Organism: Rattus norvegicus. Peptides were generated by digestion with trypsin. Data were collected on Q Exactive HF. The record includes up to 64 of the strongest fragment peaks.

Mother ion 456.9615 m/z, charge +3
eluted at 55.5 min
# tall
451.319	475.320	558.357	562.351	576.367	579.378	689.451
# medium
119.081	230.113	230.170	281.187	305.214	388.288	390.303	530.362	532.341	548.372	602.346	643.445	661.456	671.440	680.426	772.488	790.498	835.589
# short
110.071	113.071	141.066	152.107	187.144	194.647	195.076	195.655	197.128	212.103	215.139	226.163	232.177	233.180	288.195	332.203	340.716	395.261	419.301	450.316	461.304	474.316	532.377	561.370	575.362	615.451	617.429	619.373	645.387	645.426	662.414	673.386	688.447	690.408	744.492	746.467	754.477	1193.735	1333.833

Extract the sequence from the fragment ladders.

Given a precursor m/z of 456.9615 and a charge of 3+, the neutral mass equals 1367.863 Da.

y-ion series, C-terminus onward, starting at 19.018 (water plus a proton):
y1 451.319: +432.301 = K(+304.21)
y2 579.378: +128.059 = Q
y3 680.426: +101.048 = T
MH+ exceeds the last y ion by 688.44, corresponding to a stretch of undetermined residues

b ions: N-terminus first, starting mass one proton (1.007):
b2 475.320: +474.313 = a gap (could be A + V, or G + L/I, after taking off the terminal +304.21, in either order)
b3 576.367: +101.047 = T
b4 689.451: +113.084 = L/I
b5 790.498: +101.047 = T
Gap from the last b ion to MH+ - H2O: 560.36 = a gap (could be K(+304.21) + Q, in either order)

What the steps support is {474.313}TLTQK(tmtpro); they leave the rest open. Read L as L or I.

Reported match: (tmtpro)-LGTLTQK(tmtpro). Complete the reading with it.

(tmtpro)-LG weighs 474.313, for the gap of 474.313.
The peptide's calculated mass is 1367.863 Da.

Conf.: high, 99%
Ion assignments: int. TL-CO 187.144 | int. TL-H2O 197.128 | int. TQ-H2O 212.103 | int. TL 215.139 | y1 2+ 226.163 | int. TQ 230.113 | cleaved tag 305.214 | y3-NH3 2+ 332.203 | y3 2+ 340.716 | a1 390.303 | y1 451.319 | b2 475.320 | a3 548.372 | b3-H2O 558.357 | y2-H2O 561.370 | y2-NH3 562.351 | b3 576.367 | y2 579.378 | a4 661.456 | y3-H2O 662.414 | b4-H2O 671.440 | y3 680.426 | b4 689.451 | b5-H2O 772.488 | b5 790.498